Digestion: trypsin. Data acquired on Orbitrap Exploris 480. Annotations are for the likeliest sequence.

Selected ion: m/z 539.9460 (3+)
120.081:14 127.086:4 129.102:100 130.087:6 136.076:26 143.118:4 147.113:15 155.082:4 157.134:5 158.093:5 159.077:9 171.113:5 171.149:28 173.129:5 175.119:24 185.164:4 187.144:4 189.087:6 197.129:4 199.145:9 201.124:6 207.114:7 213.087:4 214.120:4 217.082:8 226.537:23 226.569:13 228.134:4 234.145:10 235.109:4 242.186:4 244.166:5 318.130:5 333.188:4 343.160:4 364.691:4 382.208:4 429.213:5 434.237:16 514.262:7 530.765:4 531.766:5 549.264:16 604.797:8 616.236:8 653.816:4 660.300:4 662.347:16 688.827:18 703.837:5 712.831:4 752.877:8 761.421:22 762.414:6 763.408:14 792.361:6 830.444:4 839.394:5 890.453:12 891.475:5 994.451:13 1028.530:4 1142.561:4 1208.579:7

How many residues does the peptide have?
The peptide is 14 residues long.

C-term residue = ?
R (arginine).

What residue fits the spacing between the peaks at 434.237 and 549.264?
gap=115.027; residue=aspartate (D); residue mass=115.027

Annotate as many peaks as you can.
m/z 175.119: y1
m/z 333.188: y3
m/z 434.237: y4
m/z 549.264: y5
m/z 662.347: y6
m/z 761.421: y7
m/z 890.453: y8
m/z 514.262: y9²⁺
m/z 688.827: y12²⁺
m/z 752.877: y13²⁺
m/z 242.186: b2
m/z 364.691: b6²⁺
m/z 429.213: b7²⁺
m/z 158.093: y1-NH3
m/z 136.076: imm Y

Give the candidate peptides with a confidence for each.
LKAYDHEVIDTSAR - very high, 99%

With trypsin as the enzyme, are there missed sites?
1, namely after K2.

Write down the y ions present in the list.
y1, y3, y4, y5, y6, y7, y8, y9, y12 and y13.

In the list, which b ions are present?
b2, b6 and b7.